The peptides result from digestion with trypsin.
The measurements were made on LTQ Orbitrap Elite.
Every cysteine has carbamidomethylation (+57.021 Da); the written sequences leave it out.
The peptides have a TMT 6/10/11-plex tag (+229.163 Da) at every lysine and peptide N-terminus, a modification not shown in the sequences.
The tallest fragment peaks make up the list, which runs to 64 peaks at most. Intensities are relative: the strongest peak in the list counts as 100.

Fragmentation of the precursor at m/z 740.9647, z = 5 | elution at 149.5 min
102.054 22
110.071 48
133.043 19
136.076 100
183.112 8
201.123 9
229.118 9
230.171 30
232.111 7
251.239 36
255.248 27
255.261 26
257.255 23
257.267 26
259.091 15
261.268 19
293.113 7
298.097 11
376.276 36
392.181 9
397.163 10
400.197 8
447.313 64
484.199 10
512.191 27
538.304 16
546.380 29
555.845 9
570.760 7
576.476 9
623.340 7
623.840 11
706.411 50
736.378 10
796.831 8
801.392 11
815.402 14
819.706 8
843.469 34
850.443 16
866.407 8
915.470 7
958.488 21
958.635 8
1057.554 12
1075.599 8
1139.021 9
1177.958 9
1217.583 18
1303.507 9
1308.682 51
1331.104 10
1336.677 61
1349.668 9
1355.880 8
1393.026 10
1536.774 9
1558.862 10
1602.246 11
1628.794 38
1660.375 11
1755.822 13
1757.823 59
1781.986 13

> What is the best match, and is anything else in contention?
KETEETCYEEVLDYVHCVDHCVAK
Confidence: 99%

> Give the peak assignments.
102.05 immonium E, 110.07 immonium H, 133.04 immonium C(cam), 136.08 immonium Y, 201.12 int EV-CO, 229.12 int EV, 230.17 whole tag, 259.09 int EE, 293.11 int YE, 298.10 int HC, 376.28 y(1), 392.18 int LDY, 397.16 int VHC, 400.20 int YVH, 447.31 y(2), 512.19 int HCVD, 538.30 b(5)++, 546.38 y(3), 706.41 y(4), 843.47 y(5), 866.41 y(12)++, 958.49 y(6), 1057.55 y(7), 1075.60 b(5), 1217.58 y(8), 1308.68 a(7), 1336.68 b(7), 1628.79 b(9), 1757.82 b(10)